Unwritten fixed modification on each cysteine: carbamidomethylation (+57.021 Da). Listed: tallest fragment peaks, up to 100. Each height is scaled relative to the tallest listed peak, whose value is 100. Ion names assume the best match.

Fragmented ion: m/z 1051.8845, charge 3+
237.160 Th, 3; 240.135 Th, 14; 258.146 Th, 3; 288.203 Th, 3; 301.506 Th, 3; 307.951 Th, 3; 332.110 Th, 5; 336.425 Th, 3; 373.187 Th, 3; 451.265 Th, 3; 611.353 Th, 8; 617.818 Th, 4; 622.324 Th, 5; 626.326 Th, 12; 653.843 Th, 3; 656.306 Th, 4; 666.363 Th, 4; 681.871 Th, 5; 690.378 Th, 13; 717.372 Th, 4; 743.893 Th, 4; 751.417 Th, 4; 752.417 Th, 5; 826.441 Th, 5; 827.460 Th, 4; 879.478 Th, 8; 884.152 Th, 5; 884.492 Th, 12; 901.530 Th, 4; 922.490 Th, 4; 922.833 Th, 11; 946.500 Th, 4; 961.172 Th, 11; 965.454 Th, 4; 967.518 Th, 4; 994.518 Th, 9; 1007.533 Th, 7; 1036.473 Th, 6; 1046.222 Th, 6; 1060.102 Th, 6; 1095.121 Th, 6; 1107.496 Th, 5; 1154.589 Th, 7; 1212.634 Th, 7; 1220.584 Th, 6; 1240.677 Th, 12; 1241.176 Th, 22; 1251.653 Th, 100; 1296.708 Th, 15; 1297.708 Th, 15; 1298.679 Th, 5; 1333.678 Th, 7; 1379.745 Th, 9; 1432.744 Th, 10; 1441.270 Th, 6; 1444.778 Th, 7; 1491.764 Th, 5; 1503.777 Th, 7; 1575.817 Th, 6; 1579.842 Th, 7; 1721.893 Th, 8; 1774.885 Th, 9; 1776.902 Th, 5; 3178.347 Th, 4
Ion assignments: 288.203 y2 | 451.265 y3 | 751.417 y6 | 879.478 y7 | 1007.533 y8 | 1154.589 y9 | 1251.653 y10 | 626.326 y10++ | 1379.745 y11 | 690.378 y11++ | 1579.842 y13 | 1721.893 y15 | 967.518 y17++ | 1095.121 y20++ | 1240.677 y23++ | 994.518 y28+++ | 1036.473 b11 | 1107.496 b12 | 1220.584 b13 | 1333.678 b14 | 1432.744 b15 | 1503.777 b16 | 1774.885 b19 | 617.818 y10-NH3++ | 681.871 y11-NH3++ | 1491.764 y12-NH3 | 743.893 b16-NH3++ | 1046.222 prec-NH3+++ | 240.135 internal-EK-H2O | 258.146 internal-EK | 332.110 internal-TN[+0.9840]D | 373.187 internal-PFQ | 1241.176 y23++ 13C
Ranked matches:
1) ATTN[+0.9840]DGLGPHAALLVAAAEKPFQQATQYIR 0.40
Observed mass: 3152.632 Da

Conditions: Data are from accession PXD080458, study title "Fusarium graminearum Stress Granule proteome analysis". Sample from Fusarium graminearum. Conditions of this sample: extract: stress granule-enriched fraction. Proteolysis: trypsin. Which instrument? Q Exactive.